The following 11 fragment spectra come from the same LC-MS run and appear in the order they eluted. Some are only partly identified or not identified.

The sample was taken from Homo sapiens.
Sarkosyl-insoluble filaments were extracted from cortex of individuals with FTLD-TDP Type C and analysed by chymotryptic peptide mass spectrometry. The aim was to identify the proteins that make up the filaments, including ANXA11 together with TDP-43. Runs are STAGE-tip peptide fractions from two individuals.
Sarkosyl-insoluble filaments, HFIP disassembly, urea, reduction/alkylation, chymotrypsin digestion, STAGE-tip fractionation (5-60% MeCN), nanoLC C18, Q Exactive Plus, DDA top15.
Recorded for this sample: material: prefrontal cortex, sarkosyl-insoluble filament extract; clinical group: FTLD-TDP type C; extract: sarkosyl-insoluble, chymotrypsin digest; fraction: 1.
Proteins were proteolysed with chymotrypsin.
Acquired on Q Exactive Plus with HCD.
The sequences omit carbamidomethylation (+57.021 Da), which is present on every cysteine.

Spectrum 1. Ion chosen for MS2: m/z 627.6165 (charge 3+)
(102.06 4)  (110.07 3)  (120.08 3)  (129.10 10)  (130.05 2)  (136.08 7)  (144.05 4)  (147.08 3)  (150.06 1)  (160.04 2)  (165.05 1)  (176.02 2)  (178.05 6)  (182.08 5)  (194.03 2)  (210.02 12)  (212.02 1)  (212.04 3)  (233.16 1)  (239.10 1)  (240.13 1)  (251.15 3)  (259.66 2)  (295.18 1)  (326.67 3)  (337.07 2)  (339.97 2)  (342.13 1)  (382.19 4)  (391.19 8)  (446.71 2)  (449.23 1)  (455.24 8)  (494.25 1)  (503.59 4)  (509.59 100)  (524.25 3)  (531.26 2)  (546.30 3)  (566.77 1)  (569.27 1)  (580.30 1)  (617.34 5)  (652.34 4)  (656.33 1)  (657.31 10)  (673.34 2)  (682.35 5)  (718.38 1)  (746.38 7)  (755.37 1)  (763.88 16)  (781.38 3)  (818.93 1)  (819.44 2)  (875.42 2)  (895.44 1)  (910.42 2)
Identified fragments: [(652.34, "y6"), (326.67, "y6(2+)"), (781.38, "y7"), (391.19, "y7(2+)"), (910.42, "y8"), (382.19, "y7-18(2+)"), (446.71, "y8-18(2+)"), (102.06, "imm(E)"), (120.08, "imm(F)")]
Match: IPDEEEEKEEAKSAEF at M+1, very low

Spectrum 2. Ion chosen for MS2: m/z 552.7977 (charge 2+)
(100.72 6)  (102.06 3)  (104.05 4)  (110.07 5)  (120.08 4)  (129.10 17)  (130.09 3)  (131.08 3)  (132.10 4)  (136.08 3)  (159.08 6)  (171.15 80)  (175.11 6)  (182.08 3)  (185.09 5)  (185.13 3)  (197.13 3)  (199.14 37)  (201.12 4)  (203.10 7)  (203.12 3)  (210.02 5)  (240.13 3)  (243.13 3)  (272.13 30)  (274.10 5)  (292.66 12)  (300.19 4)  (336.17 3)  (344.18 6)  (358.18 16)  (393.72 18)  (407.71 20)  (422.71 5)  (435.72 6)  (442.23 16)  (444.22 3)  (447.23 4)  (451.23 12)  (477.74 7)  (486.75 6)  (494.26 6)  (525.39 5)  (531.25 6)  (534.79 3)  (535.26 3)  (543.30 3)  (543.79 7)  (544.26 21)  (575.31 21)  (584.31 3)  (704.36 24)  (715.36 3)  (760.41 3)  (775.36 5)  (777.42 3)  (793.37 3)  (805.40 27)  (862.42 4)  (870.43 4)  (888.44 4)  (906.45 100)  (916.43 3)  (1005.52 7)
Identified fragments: [(132.10, "y1"), (575.31, "y5"), (704.36, "y6"), (805.40, "y7"), (906.45, "y8"), (1005.52, "y9"), (199.14, "b2"), (300.19, "b3"), (243.13, "y2-18"), (344.18, "y3-18"), (888.44, "y8-18"), (494.26, "y9-18(2+)"), (171.15, "a2"), (543.79, "parent-18(2+)"), (175.11, "int(TT-28)"), (185.09, "int(TT-18)"), (201.12, "int(VT)"), (203.10, "int(TT)"), (102.06, "imm(E)")]
Match: VVTTEGRTEL, high
PTMs: none
Theoretical neutral mass: 1103.5823 Da
Mass error: -1.3 ppm

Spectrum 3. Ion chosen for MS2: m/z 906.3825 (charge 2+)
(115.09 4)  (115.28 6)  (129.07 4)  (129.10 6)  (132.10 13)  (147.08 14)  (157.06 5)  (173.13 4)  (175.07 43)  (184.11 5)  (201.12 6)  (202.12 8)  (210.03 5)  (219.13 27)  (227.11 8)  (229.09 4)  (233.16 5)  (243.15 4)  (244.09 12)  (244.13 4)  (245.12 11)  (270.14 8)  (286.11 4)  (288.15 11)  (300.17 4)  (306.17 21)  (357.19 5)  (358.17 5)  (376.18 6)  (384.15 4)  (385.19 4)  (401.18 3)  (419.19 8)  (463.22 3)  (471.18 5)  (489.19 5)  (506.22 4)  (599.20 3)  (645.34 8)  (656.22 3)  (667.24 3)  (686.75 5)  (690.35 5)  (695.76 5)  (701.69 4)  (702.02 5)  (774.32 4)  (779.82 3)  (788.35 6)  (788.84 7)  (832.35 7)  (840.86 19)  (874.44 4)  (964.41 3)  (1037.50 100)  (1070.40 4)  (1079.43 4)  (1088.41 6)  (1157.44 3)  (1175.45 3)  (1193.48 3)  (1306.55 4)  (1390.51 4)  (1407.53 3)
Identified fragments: [(132.10, "y1"), (219.13, "y2"), (306.17, "y3"), (964.41, "y12"), (1306.55, "y18"), (175.07, "b2"), (419.19, "b4"), (506.22, "b5"), (1407.53, "b19"), (201.12, "y2-18"), (288.15, "y3-18"), (157.06, "b2-18"), (244.09, "b3-18"), (401.18, "b4-18"), (489.19, "b5-17"), (667.24, "b18-17(2+)"), (1390.51, "b19-17"), (695.76, "b19-17(2+)"), (147.08, "a2"), (227.11, "int(SR(+0.98)-18)"), (229.09, "int(GGGG)"), (244.13, "int(GVS)"), (245.12, "int(SR(+0.98))")]
Match: SSSR(+0.98)SGGGGGGGGCGGGGGVSSL, low

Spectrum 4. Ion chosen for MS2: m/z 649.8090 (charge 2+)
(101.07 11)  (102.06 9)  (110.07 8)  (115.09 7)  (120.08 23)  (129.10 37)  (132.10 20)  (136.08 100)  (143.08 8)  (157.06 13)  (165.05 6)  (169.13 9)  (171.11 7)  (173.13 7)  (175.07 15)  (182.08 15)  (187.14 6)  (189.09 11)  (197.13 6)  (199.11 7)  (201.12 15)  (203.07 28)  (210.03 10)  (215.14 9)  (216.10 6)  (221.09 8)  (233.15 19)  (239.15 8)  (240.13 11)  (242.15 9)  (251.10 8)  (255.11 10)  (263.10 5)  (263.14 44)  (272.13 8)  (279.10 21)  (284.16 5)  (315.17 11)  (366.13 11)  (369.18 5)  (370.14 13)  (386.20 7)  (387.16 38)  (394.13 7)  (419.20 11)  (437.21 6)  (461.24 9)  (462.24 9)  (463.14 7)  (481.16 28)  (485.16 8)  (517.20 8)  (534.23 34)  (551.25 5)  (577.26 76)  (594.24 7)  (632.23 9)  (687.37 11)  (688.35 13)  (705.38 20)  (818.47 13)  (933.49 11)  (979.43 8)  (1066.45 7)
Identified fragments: [(132.10, "y1"), (233.15, "y2"), (705.38, "y6"), (818.47, "y7"), (933.49, "y8"), (203.07, "b2"), (366.13, "b3"), (481.16, "b4"), (594.24, "b5"), (979.43, "b8"), (1066.45, "b9"), (215.14, "y2-18"), (687.37, "y6-18"), (688.35, "y6-17"), (463.14, "b4-18"), (175.07, "a2"), (386.20, "int(QKE)"), (394.13, "int(DYN(+0.98))"), (101.07, "imm(Q)"), (102.06, "imm(E)"), (136.08, "imm(Y)")]
Match: SDYN(+0.98)IQKESTL, high
PTMs: deamidation on N4
Theoretical neutral mass: 1297.6038 Da
Mass error: -0.3 ppm

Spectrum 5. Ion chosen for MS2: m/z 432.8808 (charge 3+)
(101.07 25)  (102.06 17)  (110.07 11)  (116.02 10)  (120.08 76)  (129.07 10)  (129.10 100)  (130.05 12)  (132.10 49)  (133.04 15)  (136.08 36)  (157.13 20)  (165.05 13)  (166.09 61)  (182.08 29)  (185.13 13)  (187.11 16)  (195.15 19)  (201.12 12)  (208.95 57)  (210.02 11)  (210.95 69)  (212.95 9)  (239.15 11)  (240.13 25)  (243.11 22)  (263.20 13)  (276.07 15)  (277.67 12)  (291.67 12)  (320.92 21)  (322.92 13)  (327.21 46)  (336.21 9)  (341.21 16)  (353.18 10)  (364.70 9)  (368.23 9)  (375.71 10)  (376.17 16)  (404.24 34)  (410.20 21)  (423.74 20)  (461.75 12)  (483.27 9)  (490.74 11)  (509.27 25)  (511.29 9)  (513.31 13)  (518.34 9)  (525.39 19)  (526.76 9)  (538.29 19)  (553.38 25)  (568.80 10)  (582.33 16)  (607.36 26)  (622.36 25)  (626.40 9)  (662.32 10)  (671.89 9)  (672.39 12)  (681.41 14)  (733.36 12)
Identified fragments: [(182.08, "y1"), (410.20, "y3"), (538.29, "y4"), (404.24, "y6(2+)"), (461.75, "y7(2+)"), (511.29, "y8(2+)"), (568.80, "y9(2+)"), (276.07, "b2"), (133.04, "a1"), (136.08, "imm(Y)")]
Match: CDVDIRKDLY, fairly high
PTMs: only the fixed ones
Theoretical neutral mass: 1295.6180 Da
Mass error: +2.0 ppm

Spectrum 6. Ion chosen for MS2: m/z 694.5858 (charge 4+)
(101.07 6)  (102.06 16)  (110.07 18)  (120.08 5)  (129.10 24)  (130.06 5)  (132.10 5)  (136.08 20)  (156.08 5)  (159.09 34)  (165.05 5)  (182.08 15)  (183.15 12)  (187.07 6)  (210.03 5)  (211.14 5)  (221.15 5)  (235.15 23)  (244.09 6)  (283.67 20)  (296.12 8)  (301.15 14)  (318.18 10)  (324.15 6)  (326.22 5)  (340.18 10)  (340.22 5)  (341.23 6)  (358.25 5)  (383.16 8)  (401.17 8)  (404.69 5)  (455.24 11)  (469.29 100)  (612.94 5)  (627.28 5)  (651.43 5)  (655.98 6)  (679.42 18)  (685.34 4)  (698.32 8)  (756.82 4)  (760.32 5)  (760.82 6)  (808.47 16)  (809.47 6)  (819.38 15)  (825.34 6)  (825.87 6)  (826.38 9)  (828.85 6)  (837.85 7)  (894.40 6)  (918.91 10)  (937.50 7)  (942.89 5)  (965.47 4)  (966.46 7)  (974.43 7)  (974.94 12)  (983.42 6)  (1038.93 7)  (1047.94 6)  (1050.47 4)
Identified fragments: [(132.10, "y1"), (318.18, "y2"), (455.24, "y3"), (627.28, "y5"), (698.32, "y6"), (826.38, "y7"), (1050.47, "y9"), (825.87, "y14(2+)"), (918.91, "y16(2+)"), (612.94, "y16(3+)"), (983.42, "y17(2+)"), (1047.94, "y18(2+)"), (341.23, "b3"), (469.29, "b4"), (235.15, "b4(2+)"), (283.67, "b5(2+)"), (679.42, "b6"), (340.22, "b6(2+)"), (808.47, "b7"), (937.50, "b8"), (819.38, "b22(3+)"), (404.69, "y7-18(2+)"), (974.43, "y17-18(2+)"), (1038.93, "y18-18(2+)"), (965.47, "b17-18(2+)"), (651.43, "a6"), (183.15, "int(PL-28)"), (187.07, "int(EG)"), (211.14, "int(PL)"), (244.09, "int(AGD)"), (324.15, "int(HW)"), (101.07, "imm(Q)"), (102.06, "imm(E)"), (110.07, "imm(H)"), (159.09, "imm(W)"), (974.94, "y17-18(2+) M+1")]
Match: RALQPLEEGEDEEKVSHQAGDHWL at M+2, high
PTMs: none
Theoretical neutral mass: 2772.3103 Da

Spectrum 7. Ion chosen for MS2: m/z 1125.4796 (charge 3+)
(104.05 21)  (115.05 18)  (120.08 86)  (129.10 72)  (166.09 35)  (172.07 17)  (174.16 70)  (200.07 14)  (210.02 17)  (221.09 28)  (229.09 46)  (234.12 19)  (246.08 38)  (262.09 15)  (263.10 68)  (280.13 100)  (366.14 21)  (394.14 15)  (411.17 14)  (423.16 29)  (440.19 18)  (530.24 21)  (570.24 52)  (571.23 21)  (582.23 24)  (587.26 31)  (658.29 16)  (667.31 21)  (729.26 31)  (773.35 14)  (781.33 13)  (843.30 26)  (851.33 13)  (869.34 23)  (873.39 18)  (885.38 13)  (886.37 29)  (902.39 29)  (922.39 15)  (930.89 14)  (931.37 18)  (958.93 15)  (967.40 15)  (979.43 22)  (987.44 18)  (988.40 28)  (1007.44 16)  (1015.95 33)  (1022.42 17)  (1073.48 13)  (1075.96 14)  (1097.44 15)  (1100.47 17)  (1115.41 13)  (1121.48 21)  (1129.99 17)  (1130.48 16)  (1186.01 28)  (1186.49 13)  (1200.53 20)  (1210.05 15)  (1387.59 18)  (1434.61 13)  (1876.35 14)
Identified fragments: [(166.09, "y1"), (280.13, "y2"), (411.17, "y3"), (582.23, "y6"), (729.26, "y7"), (843.30, "y8"), (1115.41, "y11"), (115.05, "b2"), (229.09, "b3"), (440.19, "b6"), (587.26, "b7"), (886.37, "b10"), (781.33, "b17(2+)"), (902.39, "b21(2+)"), (930.89, "b22(2+)"), (987.44, "b23(2+)"), (1015.95, "b24(2+)"), (1129.99, "b26(2+)"), (263.10, "y2-17"), (394.14, "y3-17"), (366.14, "b5-17"), (423.16, "b6-17"), (570.24, "b7-17"), (869.34, "b10-17"), (1130.48, "b13-17"), (1186.49, "b14-18"), (1387.59, "b16-18"), (922.39, "b22-17(2+)"), (1007.44, "b24-17(2+)"), (1121.48, "b26-17(2+)"), (172.07, "int(GN)"), (104.05, "imm(M)"), (120.08, "imm(F)")]
Match: GGNPGGFGNQGGFGNSRGGGAGLGNNQGSNM(+15.99)GGGMNF at M+1, fairly high
PTMs: oxidation on M31
Theoretical neutral mass: 3372.4133 Da

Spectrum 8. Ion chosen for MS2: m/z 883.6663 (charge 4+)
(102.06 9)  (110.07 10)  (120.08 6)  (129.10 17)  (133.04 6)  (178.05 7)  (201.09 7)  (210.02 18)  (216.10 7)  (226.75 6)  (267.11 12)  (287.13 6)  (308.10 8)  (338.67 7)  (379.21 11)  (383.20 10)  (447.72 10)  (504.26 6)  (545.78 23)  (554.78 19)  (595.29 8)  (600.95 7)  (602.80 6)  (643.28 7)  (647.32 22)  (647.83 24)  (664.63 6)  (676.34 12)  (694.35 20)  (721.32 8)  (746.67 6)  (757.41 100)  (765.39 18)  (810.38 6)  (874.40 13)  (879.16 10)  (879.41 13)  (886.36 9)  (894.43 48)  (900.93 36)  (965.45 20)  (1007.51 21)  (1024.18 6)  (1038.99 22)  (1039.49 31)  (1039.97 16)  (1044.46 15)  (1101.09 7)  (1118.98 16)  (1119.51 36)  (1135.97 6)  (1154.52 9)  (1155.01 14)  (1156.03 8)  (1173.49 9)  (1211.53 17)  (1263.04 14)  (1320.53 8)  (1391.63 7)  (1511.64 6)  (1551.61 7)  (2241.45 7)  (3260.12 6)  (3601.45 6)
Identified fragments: [(504.26, "y4"), (757.41, "y6"), (379.21, "y6(2+)"), (900.93, "y15(2+)"), (600.95, "y15(3+)"), (965.45, "y16(2+)"), (1038.99, "y17(2+)"), (1154.52, "y19(2+)"), (1211.53, "y20(2+)"), (879.41, "y22(3+)"), (267.11, "b2"), (595.29, "b5"), (694.35, "b6"), (765.39, "b7"), (383.20, "b7(2+)"), (894.43, "b8"), (447.72, "b8(2+)"), (1007.51, "b9"), (554.78, "b10(2+)"), (647.32, "b12(2+)"), (676.34, "b6-18"), (338.67, "b6-18(2+)"), (545.78, "b10-18(2+)"), (602.80, "b11-18(2+)"), (201.09, "int(AE)"), (216.10, "int(TN)"), (287.13, "int(TNA)"), (308.10, "int(CF)"), (102.06, "imm(E)"), (110.07, "imm(H)"), (120.08, "imm(F)"), (133.04, "imm(C(cam))"), (647.83, "b12(2+) M+1"), (1039.49, "y17(2+) M+1")]
Match: HEQLSVAEITNACFEPANQMVKCDPRHGKY at M+2, fairly high
PTMs: only the fixed ones
Theoretical neutral mass: 3528.6337 Da

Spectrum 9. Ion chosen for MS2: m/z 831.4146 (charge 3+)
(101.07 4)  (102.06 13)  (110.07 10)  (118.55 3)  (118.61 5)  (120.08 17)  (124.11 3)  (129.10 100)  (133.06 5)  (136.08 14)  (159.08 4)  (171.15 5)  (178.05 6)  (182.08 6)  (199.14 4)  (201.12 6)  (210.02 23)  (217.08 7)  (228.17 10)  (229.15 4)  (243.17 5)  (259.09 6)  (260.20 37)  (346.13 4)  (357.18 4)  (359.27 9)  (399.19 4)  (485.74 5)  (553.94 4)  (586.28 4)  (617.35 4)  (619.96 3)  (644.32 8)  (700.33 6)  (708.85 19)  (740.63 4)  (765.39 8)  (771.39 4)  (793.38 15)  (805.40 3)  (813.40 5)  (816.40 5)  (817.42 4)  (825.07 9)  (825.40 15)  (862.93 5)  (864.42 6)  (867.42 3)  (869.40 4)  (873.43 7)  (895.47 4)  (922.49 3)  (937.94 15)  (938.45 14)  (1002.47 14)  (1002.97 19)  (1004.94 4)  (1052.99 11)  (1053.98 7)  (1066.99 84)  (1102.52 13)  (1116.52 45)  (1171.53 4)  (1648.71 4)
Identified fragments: [(260.20, "y2"), (359.27, "y3"), (617.35, "y5"), (485.74, "b9(2+)"), (644.32, "b12(2+)"), (708.85, "b13(2+)"), (765.39, "b14(2+)"), (873.43, "b16(2+)"), (937.94, "b17(2+)"), (1002.47, "b18(2+)"), (1066.99, "b19(2+)"), (1116.52, "b20(2+)"), (243.17, "y2-17"), (816.40, "y7-17"), (1171.53, "b11-17"), (586.28, "b11-17(2+)"), (700.33, "b13-17(2+)"), (864.42, "b16-18(2+)"), (825.07, "parent-18(3+)"), (825.40, "parent-17(3+)"), (217.08, "int(ES)"), (228.17, "int(VK)"), (259.09, "int(EE)"), (346.13, "int(ESE)"), (102.06, "imm(E)"), (120.08, "imm(F)"), (1002.97, "b18(2+) M+1")]
Match: TREGRPSGEAFVELESEEEVKL at M+1, fairly high
PTMs: none
Theoretical neutral mass: 2490.2238 Da

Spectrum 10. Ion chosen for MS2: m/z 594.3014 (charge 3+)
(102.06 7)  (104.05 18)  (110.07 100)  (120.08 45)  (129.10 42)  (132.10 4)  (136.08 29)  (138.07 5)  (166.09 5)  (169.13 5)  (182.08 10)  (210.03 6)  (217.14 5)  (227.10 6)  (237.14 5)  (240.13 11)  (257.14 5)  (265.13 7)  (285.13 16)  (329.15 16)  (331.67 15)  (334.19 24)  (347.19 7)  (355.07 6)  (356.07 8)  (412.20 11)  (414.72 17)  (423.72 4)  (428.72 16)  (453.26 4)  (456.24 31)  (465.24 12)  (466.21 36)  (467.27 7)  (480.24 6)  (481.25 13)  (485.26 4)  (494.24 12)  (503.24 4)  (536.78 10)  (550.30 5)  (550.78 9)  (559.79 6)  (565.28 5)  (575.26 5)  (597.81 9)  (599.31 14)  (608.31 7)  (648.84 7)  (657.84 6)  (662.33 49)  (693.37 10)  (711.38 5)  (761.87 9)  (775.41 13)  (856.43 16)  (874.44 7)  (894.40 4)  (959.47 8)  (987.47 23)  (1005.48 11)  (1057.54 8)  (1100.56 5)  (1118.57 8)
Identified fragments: [(182.08, "y1"), (329.15, "y2"), (466.21, "y3"), (565.28, "y4"), (662.33, "y5"), (331.67, "y5(2+)"), (775.41, "y6"), (761.87, "y12(2+)"), (711.38, "b6"), (874.44, "b7"), (1005.48, "b8"), (503.24, "b8(2+)"), (1118.57, "b9"), (559.79, "b9(2+)"), (608.31, "b10(2+)"), (657.84, "b11(2+)"), (240.13, "b2-18"), (467.27, "b4-18"), (693.37, "b6-18"), (347.19, "b6-18(2+)"), (856.43, "b7-18"), (428.72, "b7-18(2+)"), (987.47, "b8-18"), (494.24, "b8-18(2+)"), (1100.56, "b9-18"), (550.78, "b9-18(2+)"), (599.31, "b10-18(2+)"), (648.84, "b11-18(2+)"), (102.06, "a1"), (227.10, "int(PE)"), (237.14, "int(VH)"), (257.14, "int(HF-28)"), (285.13, "int(HF)"), (334.19, "int(PVH)"), (481.25, "int(PVHF)"), (104.05, "imm(M)"), (110.07, "imm(H)"), (120.08, "imm(F)"), (136.08, "imm(Y)")]
Match: EKARPEYMLPVHFY at M+1, high
PTMs: none
Theoretical neutral mass: 1778.8814 Da

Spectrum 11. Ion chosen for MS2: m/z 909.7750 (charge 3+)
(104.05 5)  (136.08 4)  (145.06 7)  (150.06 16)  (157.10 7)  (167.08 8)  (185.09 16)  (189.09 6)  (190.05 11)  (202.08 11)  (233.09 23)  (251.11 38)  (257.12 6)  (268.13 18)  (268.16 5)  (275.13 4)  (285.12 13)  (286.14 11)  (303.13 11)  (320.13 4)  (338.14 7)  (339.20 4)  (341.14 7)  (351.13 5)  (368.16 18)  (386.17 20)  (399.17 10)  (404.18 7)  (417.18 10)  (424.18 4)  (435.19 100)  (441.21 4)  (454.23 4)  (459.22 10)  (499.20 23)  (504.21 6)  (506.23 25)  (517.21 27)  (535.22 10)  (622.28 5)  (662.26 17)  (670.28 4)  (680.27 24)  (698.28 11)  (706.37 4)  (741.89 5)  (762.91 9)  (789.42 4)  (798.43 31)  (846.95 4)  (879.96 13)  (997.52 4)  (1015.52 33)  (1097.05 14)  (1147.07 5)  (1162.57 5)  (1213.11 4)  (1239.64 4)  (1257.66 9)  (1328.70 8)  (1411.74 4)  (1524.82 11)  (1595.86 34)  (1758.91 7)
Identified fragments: [(150.06, "y1"), (251.11, "y2"), (338.14, "y3"), (435.19, "y4"), (506.23, "y5"), (1015.52, "y19(2+)"), (1097.05, "y20(2+)"), (1162.57, "y21(2+)"), (1213.11, "y22(2+)"), (145.06, "b2"), (202.08, "b3"), (303.13, "b4"), (404.18, "b5"), (535.22, "b6"), (698.28, "b7"), (1147.07, "b22(2+)"), (233.09, "y2-18"), (320.13, "y3-18"), (417.18, "y4-18"), (285.12, "b4-18"), (386.17, "b5-18"), (517.21, "b6-18"), (680.27, "b7-18"), (275.13, "a4"), (670.28, "a7"), (157.10, "int(PS-28)"), (167.08, "int(PS-18)"), (185.09, "int(PS)"), (189.09, "int(ST)"), (268.13, "int(PST-18)"), (268.16, "int(PGI)"), (286.14, "int(PST)"), (339.20, "int(PGIA)"), (454.23, "int(PGIAD)"), (104.05, "imm(M)"), (136.08, "imm(Y)")]
Match: SGGTTMYPGIADRMQKEITALAPSTM, fairly high
PTMs: none
Theoretical neutral mass: 2726.3078 Da
Mass error: -1.7 ppm